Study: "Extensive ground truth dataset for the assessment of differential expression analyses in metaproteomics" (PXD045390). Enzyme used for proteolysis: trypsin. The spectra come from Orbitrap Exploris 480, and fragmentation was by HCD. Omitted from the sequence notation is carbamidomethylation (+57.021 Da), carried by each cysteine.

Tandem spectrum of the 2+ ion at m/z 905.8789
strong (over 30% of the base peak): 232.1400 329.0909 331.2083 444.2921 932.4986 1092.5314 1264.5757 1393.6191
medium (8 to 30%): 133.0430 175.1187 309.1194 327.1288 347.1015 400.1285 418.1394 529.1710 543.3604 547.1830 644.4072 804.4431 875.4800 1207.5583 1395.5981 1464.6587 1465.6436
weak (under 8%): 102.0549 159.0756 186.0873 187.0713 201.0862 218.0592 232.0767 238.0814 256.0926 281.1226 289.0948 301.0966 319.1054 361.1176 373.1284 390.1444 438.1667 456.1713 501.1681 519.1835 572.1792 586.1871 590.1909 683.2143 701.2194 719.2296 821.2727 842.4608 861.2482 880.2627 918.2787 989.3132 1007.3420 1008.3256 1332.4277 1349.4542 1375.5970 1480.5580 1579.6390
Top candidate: EGCAEGDCGACTVLVGR (0.99)
Elemental formula: C69H115N23O28S3
Precursor mass error: -0.6 ppm
Matched intensity: 86%
Precursor neutral mass: 1809.743 Da
Stretches of unproven order: E1-G2
Ions assigned: 102.0549 a1, 133.0430 imm C(cam), 159.0756 a2, 175.1187 y1, 187.0713 b2, 201.0862 int. AE, 218.0592 int. GC, 232.0767 int. CA, 232.1400 y2, 289.0948 int. GCA, 319.1054 a3, 329.0909 b3-H2O, 331.2083 y3, 347.1015 b3, 361.1176 int. CAE, 390.1444 a4, 400.1285 b4-H2O, 418.1394 b4, 444.2921 y4, 519.1835 a5, 529.1710 b5-H2O, 543.3604 y5, 547.1830 b5, 586.1871 b6-H2O, 644.4072 y6, 701.2194 b7-H2O, 719.2296 b7, 804.4431 y7, 861.2482 b8-H2O, 875.4800 y8, 918.2787 b9-H2O, 932.4986 y9, 989.3132 b10-H2O, 1092.5314 y10, 1207.5583 y11, 1264.5757 y12, 1349.4542 b13-H2O, 1375.5970 y13-H2O, 1393.6191 y13, 1464.6587 y14, 1480.5580 b14